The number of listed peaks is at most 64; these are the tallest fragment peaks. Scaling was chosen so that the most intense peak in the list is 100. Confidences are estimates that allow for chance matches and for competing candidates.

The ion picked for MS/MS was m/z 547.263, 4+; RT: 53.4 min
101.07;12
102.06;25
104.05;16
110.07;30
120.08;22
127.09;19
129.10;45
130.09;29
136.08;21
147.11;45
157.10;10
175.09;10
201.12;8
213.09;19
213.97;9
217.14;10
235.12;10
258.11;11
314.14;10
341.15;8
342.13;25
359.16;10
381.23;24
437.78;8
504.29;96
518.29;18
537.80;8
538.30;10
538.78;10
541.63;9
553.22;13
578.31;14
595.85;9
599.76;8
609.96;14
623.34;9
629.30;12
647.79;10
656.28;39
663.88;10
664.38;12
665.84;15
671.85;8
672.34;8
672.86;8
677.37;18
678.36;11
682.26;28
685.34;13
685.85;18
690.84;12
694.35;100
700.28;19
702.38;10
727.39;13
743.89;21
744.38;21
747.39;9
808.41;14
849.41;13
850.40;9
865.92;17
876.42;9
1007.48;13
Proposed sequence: QETPDEVGSQRFSVNMPHK (prob. 99%)
Chemical formula: C92H144N28O32S; Calculated monoisotopic mass: 2185.0222 Da; Share of listed intensity explained: 54%; Bond coverage: 9 of 18; From protein: Protein kinase C epsilon type (Prkce, P16054); Order not shown by the fragments: Q1-E2, S9-M16, P17-H18
Matched peaks: {"a1": 101.07, "Imm-E": 102.06, "Imm-M": 104.05, "Imm-H": 110.07, "Imm-F": 120.08, "y1-H2O": 129.10, "y1-NH3": 130.09, "y1": 147.11, "int. VG": 157.10, "int. PD": 213.09, "int. PH": 235.12, "b2": 258.11, "int. TPD": 314.14, "b3-H2O": 341.15, "b3-NH3": 342.13, "b3": 359.16, "y3": 381.23, "b5-H2O": 553.22, "y16+++": 609.96, "y11++": 665.84, "b6-H2O": 682.26, "y12-H2O++": 685.34, "y12-NH3++": 685.85, "y12++": 694.35, "b6": 700.28, "y13++": 743.89, "y14++": 808.41, "y15++": 865.92}

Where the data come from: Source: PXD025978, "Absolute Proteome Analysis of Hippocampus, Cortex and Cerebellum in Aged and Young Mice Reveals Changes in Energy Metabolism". Species: Mus musculus. Proteolysis: trypsin. The mass spectrometer used was Q Exactive HF, with HCD as the fragmentation method.